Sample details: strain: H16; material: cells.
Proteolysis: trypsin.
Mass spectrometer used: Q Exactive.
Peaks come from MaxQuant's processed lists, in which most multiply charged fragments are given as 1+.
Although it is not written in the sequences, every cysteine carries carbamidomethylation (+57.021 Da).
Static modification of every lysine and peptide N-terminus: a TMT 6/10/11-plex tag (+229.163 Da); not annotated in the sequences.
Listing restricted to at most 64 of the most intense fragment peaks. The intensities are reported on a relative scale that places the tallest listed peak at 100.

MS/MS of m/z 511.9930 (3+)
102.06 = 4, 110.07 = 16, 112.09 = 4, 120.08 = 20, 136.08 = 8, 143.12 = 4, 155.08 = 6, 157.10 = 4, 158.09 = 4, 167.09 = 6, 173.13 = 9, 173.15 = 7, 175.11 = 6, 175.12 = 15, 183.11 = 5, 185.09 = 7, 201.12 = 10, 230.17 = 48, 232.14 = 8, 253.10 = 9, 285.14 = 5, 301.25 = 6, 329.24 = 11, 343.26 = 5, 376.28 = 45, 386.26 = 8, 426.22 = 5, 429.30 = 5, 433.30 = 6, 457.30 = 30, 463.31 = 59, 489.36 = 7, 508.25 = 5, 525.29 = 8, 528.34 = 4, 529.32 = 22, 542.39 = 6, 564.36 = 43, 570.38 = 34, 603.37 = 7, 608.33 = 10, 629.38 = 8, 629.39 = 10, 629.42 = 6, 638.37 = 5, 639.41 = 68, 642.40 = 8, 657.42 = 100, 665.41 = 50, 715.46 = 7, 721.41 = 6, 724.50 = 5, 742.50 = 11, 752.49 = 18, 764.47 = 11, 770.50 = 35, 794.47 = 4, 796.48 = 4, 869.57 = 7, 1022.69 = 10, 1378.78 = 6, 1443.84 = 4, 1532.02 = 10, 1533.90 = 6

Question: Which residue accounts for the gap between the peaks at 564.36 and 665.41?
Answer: Gap of 101.05 observed, consistent with residue mass 101.05 for threonine (T).

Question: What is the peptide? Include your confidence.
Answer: VGALSIVTTSK (confidence 99%)

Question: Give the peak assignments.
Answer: 376.28: y1; 463.31: y2; 564.36: y3; 665.41: y4; 764.47: y5; 603.37: y10^2; 329.24: b1; 386.26: b2; 457.30: b3; 570.38: b4; 657.42: b5; 770.50: b6; 869.57: b7; 639.41: b5-H2O; 752.49: b6-H2O; 301.25: a1; 429.30: a3; 542.39: a4; 629.42: a5; 742.50: a6; 173.13: int LS-CO; 183.11: int LS-H2O; 201.12: int LS; 230.17: whole tag

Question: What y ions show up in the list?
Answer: y1, y2, y3, y4, y5 and y10.

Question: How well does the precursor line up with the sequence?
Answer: The calculated m/z is 511.9921, so the error is +1.8 ppm.